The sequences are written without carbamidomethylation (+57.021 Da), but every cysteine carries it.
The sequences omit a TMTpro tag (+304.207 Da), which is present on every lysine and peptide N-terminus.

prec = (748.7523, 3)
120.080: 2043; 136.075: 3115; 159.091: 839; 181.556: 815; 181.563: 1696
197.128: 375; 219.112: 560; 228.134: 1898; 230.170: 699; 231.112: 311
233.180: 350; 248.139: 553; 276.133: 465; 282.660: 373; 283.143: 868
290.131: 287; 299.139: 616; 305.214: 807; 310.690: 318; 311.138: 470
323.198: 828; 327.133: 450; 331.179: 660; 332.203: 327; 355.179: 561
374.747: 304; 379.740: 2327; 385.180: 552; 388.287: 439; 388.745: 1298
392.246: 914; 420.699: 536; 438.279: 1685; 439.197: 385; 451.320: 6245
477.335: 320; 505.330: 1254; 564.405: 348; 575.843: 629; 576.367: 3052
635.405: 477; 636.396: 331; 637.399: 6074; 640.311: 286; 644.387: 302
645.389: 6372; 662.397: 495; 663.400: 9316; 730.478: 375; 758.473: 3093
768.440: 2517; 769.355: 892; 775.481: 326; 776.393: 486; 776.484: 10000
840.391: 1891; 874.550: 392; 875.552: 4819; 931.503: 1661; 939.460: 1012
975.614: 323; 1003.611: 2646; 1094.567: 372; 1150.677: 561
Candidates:
- SLASIVQFYYMWK [99%]
Modifications: only the fixed ones
Monoisotopic mass: 2243.2310 Da
Precursor mass error: +1.8 ppm
Explained intensity: 76%
Bond coverage: 12 of 12
Protein's organism: Homo sapiens
Precursor neutral mass: 2243.235 Da
Residues whose order the peaks leave open: none
Identified fragments:
F immonium	120.080
Y immonium	136.075
W immonium	159.091
int(VQ)	228.134
int(QF-CO)	248.139
int(QF)	276.133
int(FY-CO)	283.143
int(YY-CO)	299.139
tag ion	305.214
y2-NH3++	310.690
int(FY)	311.138
int(YY)	327.133
b1	392.246
int(QFY)	439.197
y1	451.320
a2	477.335
b2	505.330
b3	576.367
a4	635.405
y2	637.399
b4-H2O	645.389
b4	663.400
b5-H2O	758.473
y3	768.440
b5	776.484
b6	875.552
y4	931.503
a7	975.614
b7	1003.611
y5	1094.567
b8	1150.677

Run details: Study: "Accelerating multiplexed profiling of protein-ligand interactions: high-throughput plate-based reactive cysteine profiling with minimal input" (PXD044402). The sample comes from Homo sapiens. Experimental condition: strain: HEK293T; material: cell lysate; extract: DBIA-labelled cysteine peptides, streptavidin enrichment. The proteins were cleaved with trypsin. For these measurements the instrument was Orbitrap Eclipse and fragmentation was done by HCD.